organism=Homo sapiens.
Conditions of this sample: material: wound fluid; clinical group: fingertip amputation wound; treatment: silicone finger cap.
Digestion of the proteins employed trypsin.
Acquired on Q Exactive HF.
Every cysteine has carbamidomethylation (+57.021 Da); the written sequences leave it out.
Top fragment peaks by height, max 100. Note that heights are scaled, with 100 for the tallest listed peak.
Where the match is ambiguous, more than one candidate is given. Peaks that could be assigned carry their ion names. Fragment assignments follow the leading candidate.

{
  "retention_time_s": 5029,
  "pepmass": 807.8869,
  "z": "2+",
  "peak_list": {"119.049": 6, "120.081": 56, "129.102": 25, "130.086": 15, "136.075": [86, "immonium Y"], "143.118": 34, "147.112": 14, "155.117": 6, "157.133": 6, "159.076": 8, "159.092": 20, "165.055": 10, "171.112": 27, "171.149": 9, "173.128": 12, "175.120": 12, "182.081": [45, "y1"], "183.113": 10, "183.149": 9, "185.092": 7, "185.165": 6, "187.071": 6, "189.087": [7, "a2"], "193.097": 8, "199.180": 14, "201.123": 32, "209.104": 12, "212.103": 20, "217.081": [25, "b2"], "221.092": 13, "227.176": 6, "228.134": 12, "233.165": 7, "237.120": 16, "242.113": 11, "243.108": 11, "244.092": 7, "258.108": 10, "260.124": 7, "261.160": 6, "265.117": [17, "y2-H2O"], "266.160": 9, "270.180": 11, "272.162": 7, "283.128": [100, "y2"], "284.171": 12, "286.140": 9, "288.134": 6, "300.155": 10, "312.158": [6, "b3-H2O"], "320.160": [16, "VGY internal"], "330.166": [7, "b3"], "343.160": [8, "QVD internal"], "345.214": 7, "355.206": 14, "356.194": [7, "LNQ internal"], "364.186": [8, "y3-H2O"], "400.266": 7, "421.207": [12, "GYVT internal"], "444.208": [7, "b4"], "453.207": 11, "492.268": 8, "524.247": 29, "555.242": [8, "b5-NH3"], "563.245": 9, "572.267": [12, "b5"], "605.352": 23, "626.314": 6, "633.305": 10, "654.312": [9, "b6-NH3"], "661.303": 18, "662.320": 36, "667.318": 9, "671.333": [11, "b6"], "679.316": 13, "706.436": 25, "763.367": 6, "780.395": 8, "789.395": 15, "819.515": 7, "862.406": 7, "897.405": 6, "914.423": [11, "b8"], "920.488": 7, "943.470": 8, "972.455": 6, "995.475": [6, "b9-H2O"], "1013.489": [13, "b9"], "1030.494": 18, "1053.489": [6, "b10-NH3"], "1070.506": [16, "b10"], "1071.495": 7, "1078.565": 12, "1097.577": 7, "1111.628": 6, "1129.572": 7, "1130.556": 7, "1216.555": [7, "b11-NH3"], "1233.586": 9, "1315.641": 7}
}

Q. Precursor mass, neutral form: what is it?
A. 1613.759 Da = 2 × (m/z − 1.00728).

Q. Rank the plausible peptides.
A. SELNQVDQVGYVTY
Estimated probability: 0.99